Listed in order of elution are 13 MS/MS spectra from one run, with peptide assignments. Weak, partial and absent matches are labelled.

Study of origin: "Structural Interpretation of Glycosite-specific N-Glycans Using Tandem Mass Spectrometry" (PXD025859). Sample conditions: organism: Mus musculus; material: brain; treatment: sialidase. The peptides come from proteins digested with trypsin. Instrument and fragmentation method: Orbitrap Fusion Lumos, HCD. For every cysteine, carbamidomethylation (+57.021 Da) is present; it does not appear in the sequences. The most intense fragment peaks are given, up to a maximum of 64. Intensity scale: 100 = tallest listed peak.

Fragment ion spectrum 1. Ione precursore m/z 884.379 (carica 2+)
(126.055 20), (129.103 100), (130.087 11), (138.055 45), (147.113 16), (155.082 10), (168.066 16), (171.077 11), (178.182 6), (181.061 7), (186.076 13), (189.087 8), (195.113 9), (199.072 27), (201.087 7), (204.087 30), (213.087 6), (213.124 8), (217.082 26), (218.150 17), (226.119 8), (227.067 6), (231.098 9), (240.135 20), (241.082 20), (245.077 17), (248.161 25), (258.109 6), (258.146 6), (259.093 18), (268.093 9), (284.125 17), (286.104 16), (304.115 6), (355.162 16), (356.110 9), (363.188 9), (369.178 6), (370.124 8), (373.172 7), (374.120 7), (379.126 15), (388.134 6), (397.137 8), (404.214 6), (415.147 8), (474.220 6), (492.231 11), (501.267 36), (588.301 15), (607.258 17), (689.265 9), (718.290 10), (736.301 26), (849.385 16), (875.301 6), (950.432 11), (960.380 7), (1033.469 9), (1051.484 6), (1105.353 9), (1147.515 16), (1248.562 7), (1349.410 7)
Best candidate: ESSESTNT[Dehydrated]TIEDEDTK
Estimated confidence: 0.60
Also possible: ESSEST[Dehydrated]NTTIEDEDTK [0.05]; ESSE[Dehydrated]STNTTIEDEDTK [0.05]
Measured neutral mass: 1766.743 Da
Ion assignments, assuming the first:
129.103	y1-H2O+
130.087	y1-NH3+
147.113	y1+
189.087	a2+
199.072	b2-H2O+
217.082	b2+
248.161	y2+
286.104	b3-H2O+
304.115	b3+
356.110	internal-EDE-H2O
363.188	y3+
374.120	internal-EDE
415.147	b4-H2O+
474.220	y4-H2O+
492.231	y4+
607.258	y5+
718.290	y6-H2O+
736.301	y6+
849.385	y7+
950.432	y8+
1033.469	y9+
1147.515	y10+
1248.562	y11+

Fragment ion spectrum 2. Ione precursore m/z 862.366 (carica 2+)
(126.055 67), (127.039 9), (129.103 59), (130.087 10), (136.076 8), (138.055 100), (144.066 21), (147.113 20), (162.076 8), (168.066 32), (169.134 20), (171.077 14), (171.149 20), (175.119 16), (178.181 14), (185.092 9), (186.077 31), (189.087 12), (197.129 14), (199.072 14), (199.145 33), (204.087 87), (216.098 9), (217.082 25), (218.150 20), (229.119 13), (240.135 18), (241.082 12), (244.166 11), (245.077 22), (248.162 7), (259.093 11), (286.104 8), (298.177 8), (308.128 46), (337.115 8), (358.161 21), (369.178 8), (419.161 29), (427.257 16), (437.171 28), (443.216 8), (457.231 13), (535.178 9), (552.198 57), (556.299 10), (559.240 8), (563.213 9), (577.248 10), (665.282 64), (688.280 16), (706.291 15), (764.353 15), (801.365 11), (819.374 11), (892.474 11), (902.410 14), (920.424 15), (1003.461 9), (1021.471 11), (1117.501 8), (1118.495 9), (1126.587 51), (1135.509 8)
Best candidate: ESSD[Dehydrated]STNTTIEDEDAK
Estimated confidence: 0.35
Also possible: ESSDS[Dehydrated]TNTTIEDEDAK [0.20]; ESSDST[Dehydrated]NTTIEDEDAK [0.20]; ESS[Dehydrated]DSTNTTIEDEDAK [0.10]
From protein: Calcium/calmodulin-dependent protein kinase type II subunit beta (Camk2b, P28652)
Measured neutral mass: 1722.717 Da
Ion assignments, assuming the first:
129.103	y1-H2O+
130.087	y1-NH3+
147.113	y1+
189.087	a2+
199.072	b2-H2O+
217.082	b2+
218.150	y2+
286.104	b3-H2O+
559.240	y5-H2O+
577.248	y5+
688.280	y6-H2O+
706.291	y6+
801.365	y7-H2O+
819.374	y7+
902.410	y8-H2O+
920.424	y8+
1003.461	y9-H2O+
1021.471	y9+
1117.501	y10-H2O+
1118.495	y10-NH3+
1135.509	y10+

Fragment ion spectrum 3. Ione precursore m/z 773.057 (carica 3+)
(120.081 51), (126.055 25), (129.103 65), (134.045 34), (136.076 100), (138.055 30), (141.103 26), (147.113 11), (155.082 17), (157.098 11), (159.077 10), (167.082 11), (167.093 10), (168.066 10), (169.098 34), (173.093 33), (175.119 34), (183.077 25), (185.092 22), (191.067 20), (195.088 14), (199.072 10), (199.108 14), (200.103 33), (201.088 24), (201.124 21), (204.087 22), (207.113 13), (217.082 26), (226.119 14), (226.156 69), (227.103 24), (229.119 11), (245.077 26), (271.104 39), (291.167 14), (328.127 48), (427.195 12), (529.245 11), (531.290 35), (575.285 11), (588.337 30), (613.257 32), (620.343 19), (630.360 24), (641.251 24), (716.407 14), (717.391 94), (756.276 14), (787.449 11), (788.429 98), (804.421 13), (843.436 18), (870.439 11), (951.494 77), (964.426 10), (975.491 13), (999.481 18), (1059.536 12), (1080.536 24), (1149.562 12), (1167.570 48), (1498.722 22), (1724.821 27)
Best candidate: AQPAPKPEPSFSEYASVQVQ[Deamidated]R
Estimated confidence: 0.60
Also possible: AQPAPKPEPSFSEYASVQ[Deamidated]VQR [0.35]
Measured neutral mass: 2316.149 Da
Ion assignments, assuming the first:
120.081	Imm-F
136.076	Imm-Y
141.103	internal-PA-CO
157.098	internal-PS-CO
159.077	internal-AS
167.082	internal-PS-H2O
169.098	internal-PA
175.119	y1+
183.077	b2-NH3+
185.092	internal-PS
199.072	internal-SE-H2O
199.108	internal-PE-CO
200.103	b2+
201.124	internal-VQ[Deamidated]-CO
217.082	internal-SE
226.119	internal-QP
226.156	internal-PK
227.103	internal-PE
229.119	internal-VQ[Deamidated]
531.290	y4+
575.285	y10-H2O++
620.343	internal-PAPKPE
630.360	y5+
717.391	y6+
788.429	y7+
951.494	y8+
975.491	y17++
1059.536	y19++
1080.536	y9+
1149.562	y10-H2O+
1167.570	y10+
1498.722	y13+
1724.821	y15+

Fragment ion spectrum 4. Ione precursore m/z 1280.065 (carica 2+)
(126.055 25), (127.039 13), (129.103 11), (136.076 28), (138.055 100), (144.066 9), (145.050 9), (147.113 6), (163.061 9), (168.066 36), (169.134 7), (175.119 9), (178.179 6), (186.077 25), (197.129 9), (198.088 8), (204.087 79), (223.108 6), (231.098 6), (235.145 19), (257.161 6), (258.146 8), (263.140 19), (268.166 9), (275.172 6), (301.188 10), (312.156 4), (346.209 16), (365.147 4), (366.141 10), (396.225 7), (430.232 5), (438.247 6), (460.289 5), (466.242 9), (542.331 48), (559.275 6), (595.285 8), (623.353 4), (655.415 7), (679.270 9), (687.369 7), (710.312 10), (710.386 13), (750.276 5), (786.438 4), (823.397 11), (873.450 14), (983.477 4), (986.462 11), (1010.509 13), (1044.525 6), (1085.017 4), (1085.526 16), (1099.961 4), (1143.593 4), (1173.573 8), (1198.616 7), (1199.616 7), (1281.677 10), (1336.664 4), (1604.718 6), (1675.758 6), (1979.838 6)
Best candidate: YVVSMGSCAN[Ammonia-loss]GGGYYHYSYSVVR
Estimated confidence: 0.70
Also possible: none close
Measured neutral mass: 2558.115 Da
Ion assignments:
136.076	Imm-Y
175.119	y1+
235.145	a2+
257.161	y2-NH3+
263.140	b2+
460.289	y4+
623.353	y5+
710.386	y6+
873.450	y7+
1010.509	y8+
1173.573	y9+
1604.718	y14+
1675.758	y15+
1979.838	y18+

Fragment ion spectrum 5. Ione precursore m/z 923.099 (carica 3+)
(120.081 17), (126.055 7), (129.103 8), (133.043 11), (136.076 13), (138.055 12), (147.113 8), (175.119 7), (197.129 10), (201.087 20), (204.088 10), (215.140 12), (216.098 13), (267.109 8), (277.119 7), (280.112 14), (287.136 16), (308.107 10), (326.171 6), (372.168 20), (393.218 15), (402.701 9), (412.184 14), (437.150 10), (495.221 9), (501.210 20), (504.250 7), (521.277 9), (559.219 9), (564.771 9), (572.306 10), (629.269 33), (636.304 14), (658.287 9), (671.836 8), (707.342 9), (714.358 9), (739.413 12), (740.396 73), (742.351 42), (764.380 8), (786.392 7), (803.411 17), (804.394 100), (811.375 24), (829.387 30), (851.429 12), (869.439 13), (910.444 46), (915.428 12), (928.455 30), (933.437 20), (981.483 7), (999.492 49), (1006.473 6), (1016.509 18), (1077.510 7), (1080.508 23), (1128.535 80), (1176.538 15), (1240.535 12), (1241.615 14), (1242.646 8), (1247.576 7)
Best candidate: AYHEQLSVAEITNACFEPAN[Deamidated]QM[Oxidation]VK
Estimated confidence: 0.90
Also possible: AYHEQLSVAEITNACFEPANQ[Deamidated]M[Oxidation]VK [0.10]
Molecular formula: C119H183N31O41S2
Calculated monoisotopic mass: 2766.2629 Da
Backbone bonds with an ion: 19 of 23
Measured neutral mass: 2766.275 Da
Ion assignments, assuming the first:
120.081	Imm-F
129.103	y1-H2O+
133.043	Imm-C(cam)
136.076	Imm-Y
147.113	y1+
197.129	internal-IT-H2O
201.087	internal-AE
215.140	internal-IT
216.098	internal-TN
267.109	internal-HE
277.119	internal-FE
280.112	internal-CF-CO
287.136	internal-TNA
308.107	internal-CF
372.168	b3+
393.218	y3+
402.701	y7++
412.184	internal-PAN[Deamidated]Q
437.150	internal-CFE
501.210	b4+
504.250	y4-NH3+
521.277	y4+
559.219	internal-PAN[Deamidated]QM[Oxidation]
564.771	b10++
572.306	y5-CH4SO+
629.269	b5+
636.304	y5+
658.287	internal-PAN[Deamidated]QM[Oxidation]V
671.836	b12++
707.342	y6+
714.358	a6+
740.396	y7-CH4SO+
742.351	b6+
764.380	b14++
804.394	y7+
811.375	b7-H2O+
829.387	b7+
869.439	y8-CH4SO+
910.444	b8-H2O+
915.428	y8-H2O+
928.455	b8+
933.437	y8+
981.483	b9-H2O+
999.492	b9+
1016.509	y9-CH4SO+
1080.508	y9+
1128.535	b10+
1176.538	y10-CH4SO+
1240.535	y10+
1241.615	b11+
1247.576	y11-CH4SO+

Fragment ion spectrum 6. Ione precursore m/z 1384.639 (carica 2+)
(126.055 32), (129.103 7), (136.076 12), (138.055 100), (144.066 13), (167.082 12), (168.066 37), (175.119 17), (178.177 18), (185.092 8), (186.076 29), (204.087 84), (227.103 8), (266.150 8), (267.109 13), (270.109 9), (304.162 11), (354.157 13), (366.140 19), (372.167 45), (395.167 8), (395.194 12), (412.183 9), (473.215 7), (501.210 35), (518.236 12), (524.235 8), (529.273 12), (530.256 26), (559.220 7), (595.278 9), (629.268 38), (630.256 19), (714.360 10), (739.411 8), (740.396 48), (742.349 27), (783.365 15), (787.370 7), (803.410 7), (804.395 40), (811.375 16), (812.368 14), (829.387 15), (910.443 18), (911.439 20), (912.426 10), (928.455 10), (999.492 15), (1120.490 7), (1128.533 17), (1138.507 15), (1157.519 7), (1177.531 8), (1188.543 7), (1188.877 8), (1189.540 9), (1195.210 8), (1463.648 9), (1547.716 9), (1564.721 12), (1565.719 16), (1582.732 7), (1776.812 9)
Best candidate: AYHEQLSVAEITN[Deamidated]ACFEPANQ[Deamidated]M[Oxidation]VK
Estimated confidence: 0.60
Also possible: AYHEQLSVAEITN[Deamidated]ACFEPAN[Deamidated]QM[Oxidation]VK [0.15]; AYHEQLSVAEITNACFEPANQ[Deamidated]M[Oxidation]VK with an M+1 precursor [0.05]
Measured neutral mass: 2767.263 Da
Ion assignments, assuming the first:
129.103	y1-H2O+
136.076	Imm-Y
354.157	b3-H2O+
372.167	b3+
395.167	internal-HEQ
412.183	internal-EPAN
473.215	a4+
501.210	b4+
559.220	internal-PANQ[Deamidated]M[Oxidation]
629.268	b5+
714.360	a6+
740.396	y7-CH4SO+
742.349	b6+
787.370	y7-NH3+
804.395	y7+
811.375	b7-H2O+
829.387	b7+
910.443	b8-H2O+
911.439	b8-H2O+ 13C
928.455	b8+
999.492	b9+
1128.533	b10+
1463.648	y13-CH4SO+
1776.812	y16-CH4SO+

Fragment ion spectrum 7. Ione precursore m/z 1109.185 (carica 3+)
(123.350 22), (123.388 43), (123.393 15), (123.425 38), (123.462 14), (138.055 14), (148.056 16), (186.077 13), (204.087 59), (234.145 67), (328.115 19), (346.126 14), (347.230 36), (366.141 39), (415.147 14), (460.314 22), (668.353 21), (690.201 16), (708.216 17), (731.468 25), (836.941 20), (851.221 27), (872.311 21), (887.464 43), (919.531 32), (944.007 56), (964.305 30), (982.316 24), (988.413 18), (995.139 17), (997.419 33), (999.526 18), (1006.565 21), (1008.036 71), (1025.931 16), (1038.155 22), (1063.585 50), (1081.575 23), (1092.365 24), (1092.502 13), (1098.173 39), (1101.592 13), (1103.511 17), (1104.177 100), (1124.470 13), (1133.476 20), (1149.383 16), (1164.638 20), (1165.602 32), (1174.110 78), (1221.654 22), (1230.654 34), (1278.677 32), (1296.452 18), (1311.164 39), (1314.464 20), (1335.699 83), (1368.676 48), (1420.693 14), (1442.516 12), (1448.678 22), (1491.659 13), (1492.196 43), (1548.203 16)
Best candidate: ESESCD[Dehydrated]CLQGFQLTH[Oxidation]SLGGGTGSGMGTLLISK
Estimated confidence: 0.40
Also possible: none close
Measured neutral mass: 3324.533 Da
Ion assignments:
234.145	y2+
328.115	b3-H2O+
346.126	b3+
347.230	y3+
415.147	b4-H2O+
460.314	y4+
668.353	y15++
690.201	b6+
731.468	y7+
919.531	y9+
1006.565	y10+
1063.585	y11+
1103.511	precursor-NH3+++
1164.638	y12+
1221.654	y13+
1278.677	y14+
1335.699	y15+

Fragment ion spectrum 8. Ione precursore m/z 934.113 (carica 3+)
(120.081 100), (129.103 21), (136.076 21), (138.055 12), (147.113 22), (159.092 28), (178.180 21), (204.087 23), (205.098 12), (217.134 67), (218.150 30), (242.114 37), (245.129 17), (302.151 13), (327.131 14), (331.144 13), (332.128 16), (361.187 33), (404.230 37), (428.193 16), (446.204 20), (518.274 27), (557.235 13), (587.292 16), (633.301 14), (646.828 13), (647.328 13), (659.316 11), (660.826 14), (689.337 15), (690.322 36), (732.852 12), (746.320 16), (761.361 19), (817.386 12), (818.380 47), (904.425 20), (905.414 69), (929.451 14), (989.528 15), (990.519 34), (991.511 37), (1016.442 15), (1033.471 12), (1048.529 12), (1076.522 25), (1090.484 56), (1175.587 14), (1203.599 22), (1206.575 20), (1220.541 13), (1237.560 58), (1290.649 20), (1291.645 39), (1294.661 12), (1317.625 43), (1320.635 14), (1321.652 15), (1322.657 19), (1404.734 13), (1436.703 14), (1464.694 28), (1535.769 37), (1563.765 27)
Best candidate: SGPFGQ[Deamidated]IFRPDNFVFGQSGAGN[Deamidated]NWAK
Estimated confidence: 0.65
Also possible: SGPFGQIFRPDN[Deamidated]FVFGQSGAGN[Deamidated]NWAK [0.20]; SGPFGQ[Deamidated]IFRPDNFVFGQSGAGNN[Deamidated]WAK [0.10]
Measured neutral mass: 2799.317 Da
Ion assignments, assuming the first:
120.081	Imm-F
129.103	y1-H2O+
147.113	y1+
159.092	Imm-W
205.098	internal-FG
217.134	internal-PF-CO
218.150	y2+
242.114	b3+
245.129	internal-PF
302.151	internal-GPF
327.131	internal-PDN
361.187	internal-NFV
404.230	y3+
428.193	b5-H2O+
446.204	b5+
518.274	y4+
557.235	b6-H2O+
633.301	y5+
659.316	b12++
690.322	y6+
732.852	b13++
761.361	y7+
817.386	b8-H2O+
818.380	y8+
905.414	y9+
991.511	b9+
1016.442	y10-NH3+
1033.471	y10+
1090.484	y11+
1206.575	y22++
1220.541	y12-NH3+
1237.560	y12+
1317.625	b12+
1436.703	a13+
1464.694	b13+
1535.769	a14+
1563.765	b14+

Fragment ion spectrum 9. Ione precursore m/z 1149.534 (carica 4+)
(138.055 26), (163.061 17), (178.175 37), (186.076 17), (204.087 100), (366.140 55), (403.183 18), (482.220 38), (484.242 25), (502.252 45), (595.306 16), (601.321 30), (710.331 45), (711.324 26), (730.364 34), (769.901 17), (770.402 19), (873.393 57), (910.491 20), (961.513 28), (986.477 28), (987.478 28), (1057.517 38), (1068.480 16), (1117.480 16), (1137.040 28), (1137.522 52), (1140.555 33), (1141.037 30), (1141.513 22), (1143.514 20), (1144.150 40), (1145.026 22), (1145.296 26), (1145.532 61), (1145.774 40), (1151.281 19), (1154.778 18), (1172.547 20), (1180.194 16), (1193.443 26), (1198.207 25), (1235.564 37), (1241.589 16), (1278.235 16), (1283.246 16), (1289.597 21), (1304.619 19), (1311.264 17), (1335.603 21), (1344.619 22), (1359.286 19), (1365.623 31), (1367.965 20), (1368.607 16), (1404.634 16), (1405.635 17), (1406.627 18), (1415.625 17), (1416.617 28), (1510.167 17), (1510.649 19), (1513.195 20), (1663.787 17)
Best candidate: VSDTVVEPYNATVSVH[Oxidation]QLVENTDETYCIDNEALYDICFR
Estimated confidence: 0.25
Also possible: VSDTVVEP[Oxidation]YNATVSVHQLVENTDETYCIDNEALYDICFR [0.10]
Measured neutral mass: 4594.107 Da
Ion assignments, assuming the first:
403.183	b4+
482.220	y3+
484.242	b5-H2O+
502.252	b5+
595.306	y4+
601.321	b6+
710.331	y5+
730.364	b7+
873.393	y6+
986.477	y7+
987.478	y7+ 13C
1057.517	y8+
1140.555	b21-H2O++
1145.026	precursor-H2O++++
1368.607	y22-NH3++
1415.625	y11+
1416.617	y11+ 13C

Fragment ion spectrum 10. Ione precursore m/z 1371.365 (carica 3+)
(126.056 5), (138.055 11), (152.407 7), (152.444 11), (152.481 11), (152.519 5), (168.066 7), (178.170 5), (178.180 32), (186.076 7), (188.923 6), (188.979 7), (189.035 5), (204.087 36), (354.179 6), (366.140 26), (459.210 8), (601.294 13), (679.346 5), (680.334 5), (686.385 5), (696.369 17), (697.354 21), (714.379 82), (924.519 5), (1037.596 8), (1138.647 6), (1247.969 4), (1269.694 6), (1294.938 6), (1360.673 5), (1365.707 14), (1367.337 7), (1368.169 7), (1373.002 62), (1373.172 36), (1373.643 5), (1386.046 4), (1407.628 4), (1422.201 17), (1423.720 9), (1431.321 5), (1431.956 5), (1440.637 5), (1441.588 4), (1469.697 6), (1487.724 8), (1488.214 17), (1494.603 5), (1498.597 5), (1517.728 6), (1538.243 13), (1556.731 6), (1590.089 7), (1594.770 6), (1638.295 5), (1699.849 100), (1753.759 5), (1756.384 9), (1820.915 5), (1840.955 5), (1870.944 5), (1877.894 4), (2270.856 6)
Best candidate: NGSITQIPILTMPNDDITHPIPDLTGYITEGQIYVDR[Deamidated]
Estimated confidence: 0.55
Also possible: NGSITQIPILTMPNDDITHPIPDLTGYITEGQ[Deamidated]IYVDR [0.20]; NGSITQIPILTMPN[Deamidated]DDITHPIPDLTGYITEGQIYVDR [0.10]
Measured neutral mass: 4111.073 Da
Ion assignments, assuming the first:
354.179	b4-H2O+
601.294	b6+
679.346	y11++
686.385	a7+
696.369	b7-H2O+
697.354	b7-NH3+
714.379	b7+
924.519	b9+
1037.596	b10+
1138.647	b11+
1269.694	b12+
1365.707	precursor-NH3+++
1373.643	y24++
1422.201	y25++
1487.724	y26++
1488.214	y26++ 13C
1538.243	y27++
1594.770	y28++
1699.849	y30++
1756.384	y31++
1870.944	y33++

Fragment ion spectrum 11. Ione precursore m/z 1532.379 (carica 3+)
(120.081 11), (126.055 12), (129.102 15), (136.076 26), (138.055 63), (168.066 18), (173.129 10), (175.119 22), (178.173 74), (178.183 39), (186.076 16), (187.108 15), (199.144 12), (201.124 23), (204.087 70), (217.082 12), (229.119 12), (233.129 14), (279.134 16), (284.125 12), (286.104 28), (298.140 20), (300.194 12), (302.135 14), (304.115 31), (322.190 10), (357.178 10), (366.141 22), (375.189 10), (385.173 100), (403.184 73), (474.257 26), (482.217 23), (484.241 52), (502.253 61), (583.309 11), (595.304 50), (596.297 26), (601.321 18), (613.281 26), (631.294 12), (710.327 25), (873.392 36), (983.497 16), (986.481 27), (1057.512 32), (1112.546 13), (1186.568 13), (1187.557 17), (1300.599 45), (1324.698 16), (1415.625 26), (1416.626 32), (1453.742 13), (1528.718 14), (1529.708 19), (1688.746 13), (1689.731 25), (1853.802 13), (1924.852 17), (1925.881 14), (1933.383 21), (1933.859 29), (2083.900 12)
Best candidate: VSDTVVEPYNATVSVH[Oxidation]QLVENTDETYCIDNEALYDICFR
Estimated confidence: 0.40
Also possible: VSDTVVEP[Oxidation]YNATVSVHQLVENTDETYCIDNEALYDICFR [0.20]
Measured neutral mass: 4594.115 Da
Ion assignments, assuming the first:
120.081	Imm-F
136.076	Imm-Y
173.129	internal-TV-CO
175.119	y1+
187.108	b2+
199.144	internal-VV
201.124	internal-TV
217.082	internal-DT
229.119	internal-VE
284.125	b3-H2O+
286.104	internal-SDT-H2O
300.194	internal-TVV
302.135	b3+
304.115	internal-SDT
322.190	y2+
375.189	a4+
385.173	b4-H2O+
403.184	b4+
474.257	a5+
482.217	y3+
484.241	b5-H2O+
502.253	b5+
583.309	b6-H2O+
595.304	y4+
601.321	b6+
710.327	y5+
873.392	y6+
986.481	y7+
1057.512	y8+
1186.568	y9+
1300.599	y10+
1415.625	y11+
1416.626	y11+ 13C
1528.718	y12+
1688.746	y13+
1924.852	y32-NH3++
1933.383	y32++

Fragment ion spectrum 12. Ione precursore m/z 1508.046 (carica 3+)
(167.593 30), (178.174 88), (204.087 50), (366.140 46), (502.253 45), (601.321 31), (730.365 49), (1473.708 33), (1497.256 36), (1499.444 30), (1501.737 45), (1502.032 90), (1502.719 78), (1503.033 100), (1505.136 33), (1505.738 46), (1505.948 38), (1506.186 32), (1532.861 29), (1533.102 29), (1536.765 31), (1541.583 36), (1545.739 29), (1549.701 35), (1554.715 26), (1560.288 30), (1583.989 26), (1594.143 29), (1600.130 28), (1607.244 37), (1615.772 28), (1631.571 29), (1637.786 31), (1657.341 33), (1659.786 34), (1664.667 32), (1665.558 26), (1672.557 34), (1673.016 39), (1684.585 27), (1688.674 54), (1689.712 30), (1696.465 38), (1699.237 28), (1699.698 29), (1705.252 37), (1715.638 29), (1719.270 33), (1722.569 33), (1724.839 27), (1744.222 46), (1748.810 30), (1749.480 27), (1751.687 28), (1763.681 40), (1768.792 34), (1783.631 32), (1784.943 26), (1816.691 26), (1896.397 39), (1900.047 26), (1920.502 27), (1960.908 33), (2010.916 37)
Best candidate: VSDTVVEPYN[Deamidated]ATLSVHQLVENTDETYSIDNEALYDICFR with an M+1 precursor
Estimated confidence: 0.25
Also possible: VSDTVVEPYNATLSVHQ[Deamidated]LVENTDETYSIDNEALYDICFR with an M+1 precursor [0.05]
Measured neutral mass: 4521.116 Da (M+1 peak)
Ion assignments, assuming the first:
502.253	b5+
601.321	b6+
730.365	b7+
1502.032	precursor-NH3+++
1615.772	y13+
1659.786	b30-NH3++
1896.397	y32++
1960.908	y33++

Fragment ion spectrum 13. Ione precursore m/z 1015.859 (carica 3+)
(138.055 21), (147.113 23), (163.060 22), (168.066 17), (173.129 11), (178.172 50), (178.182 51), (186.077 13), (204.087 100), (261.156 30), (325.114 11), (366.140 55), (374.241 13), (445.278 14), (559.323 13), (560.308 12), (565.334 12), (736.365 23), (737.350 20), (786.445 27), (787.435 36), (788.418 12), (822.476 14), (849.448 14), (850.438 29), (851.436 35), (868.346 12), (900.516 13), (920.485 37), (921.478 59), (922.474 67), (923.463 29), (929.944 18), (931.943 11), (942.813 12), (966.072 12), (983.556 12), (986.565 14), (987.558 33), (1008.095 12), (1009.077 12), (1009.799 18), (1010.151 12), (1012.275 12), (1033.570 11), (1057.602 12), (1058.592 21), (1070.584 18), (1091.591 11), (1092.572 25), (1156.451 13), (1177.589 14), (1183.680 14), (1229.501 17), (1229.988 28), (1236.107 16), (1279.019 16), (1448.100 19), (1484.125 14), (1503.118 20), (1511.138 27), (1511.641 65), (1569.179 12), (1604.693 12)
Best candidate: TVPPAVTGVTFLSGGQSEEEASIN[Deamidated]LNAINK with an M+1 precursor
Estimated confidence: 0.85
Also possible: none close
Molecular formula: C132H214N34O48
Calculated monoisotopic mass: 3043.5350 Da
Backbone bonds with an ion: 13 of 29
From protein: Fructose-bisphosphate aldolase A (Aldoa, P05064)
Measured neutral mass: 3044.555 Da (M+1 peak)
Ion assignments:
147.113	y1+
173.129	a2+
261.156	y2+
374.241	y3+
445.278	y4+
559.323	y5+
565.334	b6+
787.435	y7+
822.476	b9+
900.516	y8+
987.558	y9+
1058.592	y10+
1070.584	b11+
1183.680	b12+